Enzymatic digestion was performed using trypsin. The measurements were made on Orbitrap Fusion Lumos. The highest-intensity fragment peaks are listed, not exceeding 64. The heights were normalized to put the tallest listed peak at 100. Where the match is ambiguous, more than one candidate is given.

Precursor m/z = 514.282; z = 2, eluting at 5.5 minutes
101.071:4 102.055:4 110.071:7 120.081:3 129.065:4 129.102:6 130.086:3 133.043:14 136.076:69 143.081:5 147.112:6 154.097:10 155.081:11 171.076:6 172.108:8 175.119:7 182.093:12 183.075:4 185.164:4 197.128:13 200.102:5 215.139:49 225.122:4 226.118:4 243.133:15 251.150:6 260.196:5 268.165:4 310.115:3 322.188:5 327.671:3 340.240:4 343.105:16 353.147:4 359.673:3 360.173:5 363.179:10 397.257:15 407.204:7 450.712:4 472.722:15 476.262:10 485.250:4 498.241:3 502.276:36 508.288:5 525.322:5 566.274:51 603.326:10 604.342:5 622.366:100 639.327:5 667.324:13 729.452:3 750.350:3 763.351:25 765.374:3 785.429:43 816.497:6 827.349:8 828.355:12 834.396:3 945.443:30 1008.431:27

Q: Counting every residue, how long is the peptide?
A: 8 residues long.

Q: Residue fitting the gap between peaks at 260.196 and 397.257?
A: The distance between the peaks is 137.061, which fits the residue mass of histidine (H), 137.059.

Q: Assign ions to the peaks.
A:
* 622.366 = y5
* 136.076 = imm(Y)
* 215.139 = a2
* 785.429 = y6
* 397.257 = y3
* 243.133 = b2
* 476.262 = PQHL internal
* 363.179 = PQH internal
* 110.071 = imm(H)
* 251.150 = HL internal
* 129.102 = y1-H2O
* 147.112 = y1
* 508.288 = y4-NH3
* 260.196 = y2
* 226.118 = PQ internal
* 101.071 = imm(Q)
* 102.055 = a1
* 225.122 = b2-H2O
* 750.350 = b6-H2O
* 130.086 = y1-NH3

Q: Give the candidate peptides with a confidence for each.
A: EIYPQHLK, 99%